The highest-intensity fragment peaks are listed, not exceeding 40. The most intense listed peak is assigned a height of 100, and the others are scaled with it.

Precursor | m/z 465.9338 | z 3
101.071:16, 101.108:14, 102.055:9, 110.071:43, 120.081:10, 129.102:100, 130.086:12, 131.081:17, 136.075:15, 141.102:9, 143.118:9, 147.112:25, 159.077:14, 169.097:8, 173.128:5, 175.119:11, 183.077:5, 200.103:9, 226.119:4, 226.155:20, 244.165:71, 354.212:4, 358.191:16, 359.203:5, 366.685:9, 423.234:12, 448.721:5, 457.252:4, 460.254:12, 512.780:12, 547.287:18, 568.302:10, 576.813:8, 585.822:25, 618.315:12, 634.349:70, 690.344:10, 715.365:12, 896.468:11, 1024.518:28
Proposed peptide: KPFNRPQGVQPK, fairly high, 90%
PTMs: none
Formula: C63H102N20O16
Explained intensity: 58%
Bonds covered: 4 of 11
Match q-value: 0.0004
Protein: Tyrosine-protein kinase SYK (SYK, P43405)
Position in protein: 105-116
Order not fixed by the main ion series: F3-Q10
Annotation: 147.112 y1; 244.165 y2; 585.822 y10(2+); 634.349 y11(2+); 423.234 y11(3+); 226.155 b2; 576.813 b10(2+); 129.102 y1-H2O; 130.086 y1-NH3; 354.212 y3-H2O; 568.302 b10-NH3(2+); 101.108 a1; 460.254 precursor-NH3(3+); 226.119 int. PQ; 101.071 imm(Q); 120.081 imm(F)

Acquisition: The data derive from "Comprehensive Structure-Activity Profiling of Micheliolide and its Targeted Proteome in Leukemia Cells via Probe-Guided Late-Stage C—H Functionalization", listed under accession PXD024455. The sample was obtained from Homo sapiens. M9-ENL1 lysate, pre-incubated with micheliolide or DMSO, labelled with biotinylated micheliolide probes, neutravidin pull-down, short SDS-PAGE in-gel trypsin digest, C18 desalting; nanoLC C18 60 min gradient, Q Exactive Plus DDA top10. The sample: strain: M9-ENL1; material: cell lysate; extract: neutravidin pull-down with biotinylated micheliolide probe. The proteins underwent trypsin digestion. Acquisition: HCD on Q Exactive Plus.